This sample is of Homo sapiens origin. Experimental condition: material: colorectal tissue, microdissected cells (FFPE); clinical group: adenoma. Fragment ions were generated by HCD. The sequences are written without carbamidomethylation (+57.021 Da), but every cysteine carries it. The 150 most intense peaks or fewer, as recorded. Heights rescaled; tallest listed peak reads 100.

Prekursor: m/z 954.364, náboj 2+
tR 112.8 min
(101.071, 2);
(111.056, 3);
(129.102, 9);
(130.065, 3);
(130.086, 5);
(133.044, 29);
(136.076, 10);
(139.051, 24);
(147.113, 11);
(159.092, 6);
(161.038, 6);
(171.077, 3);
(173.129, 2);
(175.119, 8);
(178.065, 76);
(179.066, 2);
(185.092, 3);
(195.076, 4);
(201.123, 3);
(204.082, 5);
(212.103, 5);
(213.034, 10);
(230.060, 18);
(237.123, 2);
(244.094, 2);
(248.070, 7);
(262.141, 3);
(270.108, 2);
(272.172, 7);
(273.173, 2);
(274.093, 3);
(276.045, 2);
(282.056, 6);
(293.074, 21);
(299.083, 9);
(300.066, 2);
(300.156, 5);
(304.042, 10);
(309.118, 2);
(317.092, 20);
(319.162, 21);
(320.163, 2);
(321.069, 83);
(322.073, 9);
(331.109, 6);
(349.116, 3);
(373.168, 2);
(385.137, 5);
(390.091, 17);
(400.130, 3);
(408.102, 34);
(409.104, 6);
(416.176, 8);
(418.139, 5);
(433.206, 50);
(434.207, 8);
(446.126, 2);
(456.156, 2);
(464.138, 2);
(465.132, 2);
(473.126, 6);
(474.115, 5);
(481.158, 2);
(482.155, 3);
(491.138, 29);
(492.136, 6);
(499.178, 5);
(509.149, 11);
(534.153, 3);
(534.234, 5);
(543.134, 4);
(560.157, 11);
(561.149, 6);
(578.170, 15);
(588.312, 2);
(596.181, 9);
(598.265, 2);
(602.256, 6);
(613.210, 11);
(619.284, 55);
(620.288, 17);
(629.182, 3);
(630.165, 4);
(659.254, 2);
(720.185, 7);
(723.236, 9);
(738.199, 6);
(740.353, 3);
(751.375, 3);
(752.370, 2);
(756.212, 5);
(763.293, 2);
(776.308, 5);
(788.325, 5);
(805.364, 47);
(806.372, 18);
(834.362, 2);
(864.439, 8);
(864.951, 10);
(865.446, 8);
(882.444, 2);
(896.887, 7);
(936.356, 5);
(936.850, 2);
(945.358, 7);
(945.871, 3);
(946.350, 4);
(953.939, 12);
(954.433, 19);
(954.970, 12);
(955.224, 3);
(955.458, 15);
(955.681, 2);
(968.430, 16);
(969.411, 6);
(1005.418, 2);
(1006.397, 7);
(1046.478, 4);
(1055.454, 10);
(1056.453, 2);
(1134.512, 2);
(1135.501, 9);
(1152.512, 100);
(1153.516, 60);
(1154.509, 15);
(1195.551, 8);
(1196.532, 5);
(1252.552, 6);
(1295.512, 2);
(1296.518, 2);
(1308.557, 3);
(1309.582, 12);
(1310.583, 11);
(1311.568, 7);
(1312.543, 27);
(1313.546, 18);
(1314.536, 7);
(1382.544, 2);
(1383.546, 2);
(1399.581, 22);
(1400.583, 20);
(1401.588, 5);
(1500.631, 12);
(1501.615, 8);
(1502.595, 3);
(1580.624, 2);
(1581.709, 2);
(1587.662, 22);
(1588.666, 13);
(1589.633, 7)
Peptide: CCSTSCPSYWWNGDK (prob. 99%)
Chemical formula: C80H110N22O27S3
Calculated mass: 1906.7073 Da
Intensity explained: 61%
Bonds covered: 13 of 14
Source protein: Succinate dehydrogenase [ubiquinone] iron-sulfur subunit, mitochondrial (SDHB, P21912)
Location: 191-205
Taxon: Homo sapiens
Precursor neutral mass: 1906.713 Da
Fragment assignments:
- y1, 147.113
- y2, 262.141
- y3, 319.162
- y4, 433.206
- y5, 619.284
- y6, 805.364
- y7, 968.430
- y8, 1055.454
- y9, 1152.512
- y10, 1312.543
- y11, 1399.581
- y12, 1500.631
- y13, 1587.662
- b2, 321.069
- b3, 408.102
- b4, 509.149
- b5, 596.181
- b6, 756.212
- y1-H2O, 129.102
- y1-NH3, 130.086
- y4-NH3, 416.176
- y5-NH3, 602.256
- y9-H2O, 1134.512
- y10-NH3, 1295.512
- y11-NH3, 1382.544
- b3-H2O, 390.091
- b4-H2O, 491.138
- b5-H2O, 578.170
- b6-H2O, 738.199
- a1, 133.044
- a2, 293.074
- a4, 481.158
- precursor-H2O 2+, 945.358
- internal PS, 185.092
- internal CS-H2O, 230.060
- internal CS, 248.070
- internal CST-H2O, 331.109
- internal CST, 349.116
- internal WW, 373.168
- internal PSYW, 534.234
- internal PSYWWN, 834.362
- imm Y, 136.076
- imm W, 159.092
- y3 M+1, 320.163
- b2 M+1, 322.073
- b3 M+1, 409.104
- y4 M+1, 434.207
- y5 M+1, 620.288
- y6 M+1, 806.372
- y8 M+1, 1056.453
- y9 M+1, 1153.516
- y10-NH3 M+1, 1296.518
- y10 M+1, 1313.546
- y11-NH3 M+1, 1383.546
- y11 M+1, 1400.583
- y11 M+2, 1401.588
- y13 M+1, 1588.666